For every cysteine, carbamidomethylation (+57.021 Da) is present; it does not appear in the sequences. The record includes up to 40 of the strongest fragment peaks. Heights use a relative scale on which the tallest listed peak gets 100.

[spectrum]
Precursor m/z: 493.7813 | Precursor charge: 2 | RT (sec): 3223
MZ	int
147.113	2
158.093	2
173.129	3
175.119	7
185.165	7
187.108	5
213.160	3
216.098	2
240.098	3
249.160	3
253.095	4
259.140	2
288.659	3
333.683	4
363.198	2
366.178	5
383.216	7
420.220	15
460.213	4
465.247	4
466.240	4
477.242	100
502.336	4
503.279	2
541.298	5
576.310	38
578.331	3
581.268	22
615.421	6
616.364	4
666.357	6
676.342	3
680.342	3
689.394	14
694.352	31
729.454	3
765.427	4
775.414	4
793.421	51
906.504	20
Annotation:
m/z 616.364: y5
m/z 240.098: b2-H2O
m/z 729.454: y6
m/z 147.113: y1
m/z 503.279: y4
Putative peptide: EQILDQLK (good, 90%)
Molecular formula: C43H75N11O15 | Monoisotopic mass: 985.5444 Da | Precursor mass error: +3.7 ppm | Intensity explained: 3% | Bond coverage: 4 of 7 | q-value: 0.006
Probably co-isolated: SQIHDIVLVGGSTR (3+, m/z 494.61): y1 175.119, b2 216.098, y3 363.198, y4 420.220, b4 466.240, y5 477.242, y6 576.310, b5 581.268, y7 689.394, b6 694.352, b7 793.421, b8 906.504

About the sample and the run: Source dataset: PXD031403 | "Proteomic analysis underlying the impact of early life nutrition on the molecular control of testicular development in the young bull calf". The biological material was derived from Bos taurus. Protease: trypsin. Tandem mass spectra were obtained on Q Exactive by means of HCD fragmentation.